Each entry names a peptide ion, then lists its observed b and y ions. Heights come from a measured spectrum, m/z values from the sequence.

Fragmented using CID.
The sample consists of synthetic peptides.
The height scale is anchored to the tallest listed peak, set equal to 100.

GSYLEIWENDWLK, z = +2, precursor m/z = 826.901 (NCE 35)
<260.197, 3> "y_2"
<308.124, 3> "b_3"
<421.208, 5> "b_4"
<446.276, 7> "y_3"
<495.738, 1> "y_7(2+)"
<550.251, 14> "b_5"
<552.280, 1> "y_8(2+)"
<561.303, 11> "y_4"
<616.801, 1> "y_9(2+)"
<663.335, 32> "b_6"
<673.343, 3> "y_10(2+)"
<675.346, 28> "y_5"
<754.875, 5> "y_11(2+)"
<798.391, 1> "y_12(2+)"
<804.389, 48> "y_6"
<849.414, 14> "b_7"
<978.457, 14> "b_8"
<990.468, 100> "y_7"
<1092.500, 6> "b_9"
<1103.552, 43> "y_8"
<1207.527, 7> "b_10"
<1232.595, 29> "y_9"
<1345.679, 5> "y_10"
<1393.606, 8> "b_11"
<1506.690, 15> "b_12"
<1508.742, 1> "y_11"

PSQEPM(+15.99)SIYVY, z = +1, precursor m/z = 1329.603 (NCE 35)
<442.193, 15> "b_4"
<444.213, 1> "y_3"
<539.246, 4> "b_5"
<557.297, 1> "y_4"
<644.329, 1> "y_5"
<686.281, 17> "b_6"
<773.313, 8> "b_7"
<791.364, 1> "y_6"
<886.398, 57> "b_8"
<888.417, 55> "y_7"
<1017.460, 3> "y_8"
<1049.461, 45> "b_9"
<1145.518, 2> "y_9"
<1148.529, 100> "b_10"
<1232.550, 1> "y_10"

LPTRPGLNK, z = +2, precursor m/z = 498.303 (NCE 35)
<147.113, 2> "y_1"
<211.144, 3> "b_2"
<216.134, 1> "y_4(2+)"
<261.156, 6> "y_2"
<311.687, 1> "b_6(2+)"
<312.192, 1> "b_3"
<368.229, 1> "b_7(2+)"
<374.240, 1> "y_3"
<393.235, 6> "y_7(2+)"
<425.251, 8> "b_8(2+)"
<431.261, 1> "y_4"
<441.761, 100> "y_8(2+)"
<468.293, 20> "b_4"
<528.314, 16> "y_5"
<565.346, 1> "b_5"
<622.367, 3> "b_6"
<684.415, 4> "y_6"
<735.451, 16> "b_7"
<785.463, 16> "y_7"
<849.494, 17> "b_8"
<882.516, 10> "y_8"

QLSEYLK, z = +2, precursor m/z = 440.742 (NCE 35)
<147.113, 11> "y_1"
<242.150, 8> "b_2"
<260.197, 15> "y_2"
<320.171, 12> "y_5(2+)"
<329.182, 1> "b_3"
<376.713, 1> "y_6(2+)"
<423.260, 100> "y_3"
<458.225, 1> "b_4"
<552.303, 17> "y_4"
<621.288, 5> "b_5"
<639.335, 47> "y_5"
<734.372, 2> "b_6"
<752.419, 1> "y_6"

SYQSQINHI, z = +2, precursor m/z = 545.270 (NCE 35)
<251.103, 29> "b_2"
<269.161, 9> "y_2"
<312.677, 1> "y_5(2+)"
<356.193, 1> "y_6(2+)"
<379.161, 18> "b_3"
<383.204, 45> "y_3"
<420.222, 76> "y_7(2+)"
<466.193, 11> "b_4"
<479.723, 14> "b_8(2+)"
<496.288, 64> "y_4"
<501.754, 8> "y_8(2+)"
<594.252, 23> "b_5"
<624.346, 15> "y_5"
<707.336, 22> "b_6"
<711.378, 100> "y_6"
<821.379, 10> "b_7"
<839.437, 59> "y_7"
<958.438, 2> "b_8"
<1002.500, 1> "y_8"

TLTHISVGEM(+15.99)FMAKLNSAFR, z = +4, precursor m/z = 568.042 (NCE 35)
<175.119, 2> "y_1"
<197.116, 1> "y_3(2+)"
<215.139, 6> "b_2"
<227.126, 4> "b_4(2+)"
<279.164, 2> "y_7(3+)"
<316.187, 3> "b_3"
<322.187, 3> "y_2"
<327.184, 2> "b_6(2+)"
<346.524, 1> "y_9(3+)"
<354.195, 2> "y_6(2+)"
<376.719, 6> "b_7(2+)"
<393.224, 5> "y_3"
<395.546, 5> "y_10(3+)"
<405.229, 3> "b_8(2+)"
<418.243, 7> "y_7(2+)"
<444.558, 22> "y_11(3+)"
<453.761, 25> "y_8(2+)"
<469.751, 15> "b_9(2+)"
<480.257, 11> "y_4"
<487.572, 7> "y_12(3+)"
<506.579, 18> "y_13(3+)"
<519.282, 37> "y_9(2+)"
<539.602, 19> "y_14(3+)"
<543.268, 45> "b_10(2+)"
<559.290, 72> "b_15(3+)"
<568.613, 1> "y_15(3+)"
<592.816, 100> "y_10(2+)"
<594.299, 19> "y_5"
<597.304, 6> "b_16(3+)"
<606.308, 3> "y_16(3+)"
<616.803, 18> "b_11(2+)"
<626.315, 3> "b_17(3+)"
<653.362, 11> "b_6"
<666.334, 43> "y_11(2+)"
<682.323, 7> "b_12(2+)"
<685.677, 68> "y_18(3+)"
<707.383, 9> "y_6"
<717.841, 7> "b_13(2+)"
<723.371, 15> "y_19(3+)"
<730.855, 10> "y_12(2+)"
<752.430, 19> "b_7"
<759.366, 28> "y_13(2+)"
<781.889, 3> "b_14(2+)"
<808.900, 4> "y_14(2+)"
<809.452, 8> "b_8"
<835.478, 1> "y_7"
<838.431, 4> "b_15(2+)"
<895.452, 2> "b_16(2+)"
<906.516, 2> "y_8"
<908.958, 3> "y_16(2+)"
<938.494, 12> "b_9"
<974.487, 1> "b_18(2+)"
<977.487, 1> "y_17(2+)"
<1028.011, 1> "y_18(2+)"
<1037.556, 2> "y_9"
<1048.021, 1> "b_19(2+)"
<1084.553, 1> "y_19(2+)"
<1085.530, 3> "b_10"
<1232.598, 1> "b_11"
<1363.638, 1> "b_12"
<1434.676, 1> "b_13"

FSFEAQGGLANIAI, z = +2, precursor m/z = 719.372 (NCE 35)
<203.139, 3> "y_2"
<235.108, 1> "b_2"
<316.223, 4> "y_3"
<382.176, 2> "b_3"
<430.266, 16> "y_4"
<501.303, 22> "y_5"
<511.219, 20> "b_4"
<582.256, 20> "b_5"
<614.387, 12> "y_6"
<671.409, 12> "y_7"
<710.314, 100> "b_6"
<728.430, 24> "y_8"
<767.336, 10> "b_7"
<824.357, 11> "b_8"
<856.489, 27> "y_9"
<927.526, 28> "y_10"
<937.441, 43> "b_9"
<1008.479, 44> "b_10"
<1056.568, 8> "y_11"
<1122.521, 21> "b_11"
<1203.637, 1> "y_12"
<1235.605, 45> "b_12"
<1290.669, 1> "y_13"
<1306.643, 10> "b_13"

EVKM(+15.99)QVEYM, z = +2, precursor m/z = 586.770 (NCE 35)
<229.118, 7> "b_2"
<313.122, 100> "y_2"
<357.213, 7> "b_3"
<366.191, 4> "b_6(2+)"
<430.713, 7> "b_7(2+)"
<442.164, 29> "y_3"
<472.714, 14> "y_7(2+)"
<504.249, 51> "b_4"
<512.244, 50> "b_8(2+)"
<522.249, 30> "y_8(2+)"
<541.233, 34> "y_4"
<632.307, 24> "b_5"
<669.291, 6> "y_5"
<731.376, 29> "b_6"
<816.327, 14> "y_6"
<860.418, 51> "b_7"
<944.422, 23> "y_7"
<1023.482, 9> "b_8"
<1043.490, 1> "y_8"

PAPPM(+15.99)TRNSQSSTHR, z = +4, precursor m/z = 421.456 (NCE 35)
<156.593, 1> "y_2(2+)"
<167.424, 1> "y_4(3+)"
<169.097, 5> "b_2"
<175.119, 1> "y_1"
<196.435, 1> "y_5(3+)"
<207.116, 1> "y_3(2+)"
<239.121, 1> "y_6(3+)"
<250.632, 1> "y_4(2+)"
<266.150, 1> "b_3"
<268.132, 1> "y_7(3+)"
<294.148, 1> "y_5(2+)"
<306.146, 1> "y_8(3+)"
<312.178, 2> "y_2"
<358.178, 1> "y_6(2+)"
<358.180, 1> "y_9(3+)"
<363.203, 1> "b_4"
<384.197, 1> "b_7(2+)"
<391.862, 1> "y_10(3+)"
<401.694, 1> "y_7(2+)"
<440.874, 1> "y_11(3+)"
<441.219, 1> "b_8(2+)"
<458.715, 1> "y_8(2+)"
<473.225, 4> "y_12(3+)"
<484.735, 11> "b_9(2+)"
<500.258, 21> "y_4"
<503.569, 1> "b_14(3+)"
<505.576, 100> "y_13(3+)"
<510.238, 1> "b_5"
<529.255, 5> "y_14(3+)"
<548.764, 4> "b_10(2+)"
<587.290, 4> "y_5"
<592.280, 2> "b_11(2+)"
<611.286, 1> "b_6"
<635.796, 1> "b_12(2+)"
<660.807, 1> "y_11(2+)"
<686.320, 1> "b_13(2+)"
<709.334, 2> "y_12(2+)"
<715.348, 1> "y_6"
<757.860, 1> "y_13(2+)"
<767.387, 1> "b_7"
<881.430, 1> "b_8"
<916.423, 1> "y_8"
<1173.572, 1> "y_10"